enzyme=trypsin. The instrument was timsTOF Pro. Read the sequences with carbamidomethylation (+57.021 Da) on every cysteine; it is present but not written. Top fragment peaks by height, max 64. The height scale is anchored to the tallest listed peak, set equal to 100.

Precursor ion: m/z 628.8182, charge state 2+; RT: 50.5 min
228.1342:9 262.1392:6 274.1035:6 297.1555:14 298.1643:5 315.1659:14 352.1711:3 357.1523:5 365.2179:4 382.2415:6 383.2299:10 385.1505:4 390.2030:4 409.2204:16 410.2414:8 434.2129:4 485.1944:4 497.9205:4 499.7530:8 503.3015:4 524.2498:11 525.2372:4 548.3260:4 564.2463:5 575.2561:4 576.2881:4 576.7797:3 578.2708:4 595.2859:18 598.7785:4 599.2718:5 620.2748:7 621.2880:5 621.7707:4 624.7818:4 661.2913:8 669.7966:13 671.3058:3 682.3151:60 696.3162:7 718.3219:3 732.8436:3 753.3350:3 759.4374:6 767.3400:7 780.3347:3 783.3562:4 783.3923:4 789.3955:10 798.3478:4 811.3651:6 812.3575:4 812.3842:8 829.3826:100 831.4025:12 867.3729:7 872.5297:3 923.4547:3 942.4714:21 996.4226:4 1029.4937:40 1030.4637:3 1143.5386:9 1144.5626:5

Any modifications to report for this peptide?
None to report.

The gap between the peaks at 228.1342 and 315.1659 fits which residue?
The residue matching the gap of 87.0317 is serine (S), residue mass 87.0320.

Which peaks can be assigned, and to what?
409.2204,y3
524.2498,y4
595.2859,y5
682.3151,y6
829.3826,y7
942.4714,y8
1029.4937,y9
1143.5386,y10
228.1342,b2
315.1659,b3
811.3651,y7-H2O
812.3575,y7-NH3
297.1555,b3-H2O
410.2414,b4-H2O
831.4025,b8-NH3
274.1035,SAD internal

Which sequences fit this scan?
1. LNSLFSADAYR (confident, 99%)
Probably mixed in: FLENGFDVCR (2+), giving b3 390.2030, y5 696.3162, y6 753.3350, y7 867.3729, y8 996.4226